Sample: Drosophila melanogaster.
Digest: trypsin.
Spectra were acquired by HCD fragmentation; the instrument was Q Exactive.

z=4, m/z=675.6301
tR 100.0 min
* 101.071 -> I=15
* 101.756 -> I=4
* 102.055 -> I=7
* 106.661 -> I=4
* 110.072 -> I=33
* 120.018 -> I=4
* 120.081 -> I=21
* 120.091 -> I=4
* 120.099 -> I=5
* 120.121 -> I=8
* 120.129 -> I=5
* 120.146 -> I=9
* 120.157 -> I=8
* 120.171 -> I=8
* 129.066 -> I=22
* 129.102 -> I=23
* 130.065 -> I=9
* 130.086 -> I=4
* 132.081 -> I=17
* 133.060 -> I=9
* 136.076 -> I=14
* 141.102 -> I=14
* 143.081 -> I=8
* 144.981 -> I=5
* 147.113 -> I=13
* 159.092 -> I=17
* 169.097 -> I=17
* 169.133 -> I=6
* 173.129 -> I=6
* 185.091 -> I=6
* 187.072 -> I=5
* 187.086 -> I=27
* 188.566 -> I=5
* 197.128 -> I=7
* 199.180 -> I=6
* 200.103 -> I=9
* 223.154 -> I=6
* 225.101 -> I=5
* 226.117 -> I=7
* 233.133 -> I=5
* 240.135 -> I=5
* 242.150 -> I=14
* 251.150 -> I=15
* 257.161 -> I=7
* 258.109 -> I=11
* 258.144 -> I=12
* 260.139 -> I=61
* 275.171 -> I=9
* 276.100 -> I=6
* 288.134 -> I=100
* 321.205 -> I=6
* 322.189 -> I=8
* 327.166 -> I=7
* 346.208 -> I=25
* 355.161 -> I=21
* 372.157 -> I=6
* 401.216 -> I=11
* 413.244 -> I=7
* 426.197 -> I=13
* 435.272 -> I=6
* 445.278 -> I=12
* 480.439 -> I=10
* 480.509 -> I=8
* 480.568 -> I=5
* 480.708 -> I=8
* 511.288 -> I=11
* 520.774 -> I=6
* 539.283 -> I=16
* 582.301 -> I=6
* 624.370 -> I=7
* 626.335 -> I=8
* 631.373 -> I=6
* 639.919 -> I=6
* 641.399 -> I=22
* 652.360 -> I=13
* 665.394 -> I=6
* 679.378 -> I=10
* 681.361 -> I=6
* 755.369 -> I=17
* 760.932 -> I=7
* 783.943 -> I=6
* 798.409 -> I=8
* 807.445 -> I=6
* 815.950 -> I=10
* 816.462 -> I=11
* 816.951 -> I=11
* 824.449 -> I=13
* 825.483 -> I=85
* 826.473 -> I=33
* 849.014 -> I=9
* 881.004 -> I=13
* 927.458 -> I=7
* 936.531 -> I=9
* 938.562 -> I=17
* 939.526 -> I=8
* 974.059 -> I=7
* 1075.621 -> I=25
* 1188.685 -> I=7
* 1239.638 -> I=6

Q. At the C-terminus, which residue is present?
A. Lysine, written K.

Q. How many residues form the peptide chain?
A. The peptide has 25 residues.

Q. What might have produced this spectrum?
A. TWLPAGEALLQM(+15.99)IAIHLPSPVVAQK
Conf.: 0.99

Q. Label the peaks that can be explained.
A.
b2	288.134
y8	825.483
a2	260.139
Imm-H	110.072
y10	1075.621
y3	346.208
y1-H2O	129.102
internal AG	129.066
y6	641.399
internal PAGE	355.161
Imm-W	159.092
b7	755.369
y9	938.562
internal PA	169.097
internal PAGEAL	539.283
Imm-Q	101.071
internal IH	251.150
internal PA-CO	141.102
internal LQ	242.150
y1	147.113
internal PAGEA	426.197
y16++	881.004
y4	445.278
y2-NH3	258.144
internal AGE	258.109
b3	401.216
y15-NH3++	815.950
internal AQ	200.103
y2	275.171
y16-CH4SO++	849.014
b6	626.335
internal AIH	322.189
internal PAG	226.117
internal PV	197.128
y2-H2O	257.161
y6-NH3	624.370
Imm-E	102.055
y8++	413.244
internal IAIH	435.272
internal PV-CO	169.133
internal PS	185.091
y6++	321.205
internal QM(+15.99)	276.100
internal IH-CO	223.154
internal GE	187.072
y1-NH3	130.086

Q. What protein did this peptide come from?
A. Eukaryotic translation elongation factor 2 (eEF2, P13060), residues 328 to 352.

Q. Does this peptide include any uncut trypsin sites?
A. Zero missed sites.

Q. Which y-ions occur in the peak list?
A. y1, y2, y3, y4, y6, y8, y9, y10 and y16.

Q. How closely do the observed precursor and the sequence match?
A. The error is +1.2 ppm, given a calculated m/z of 675.6293.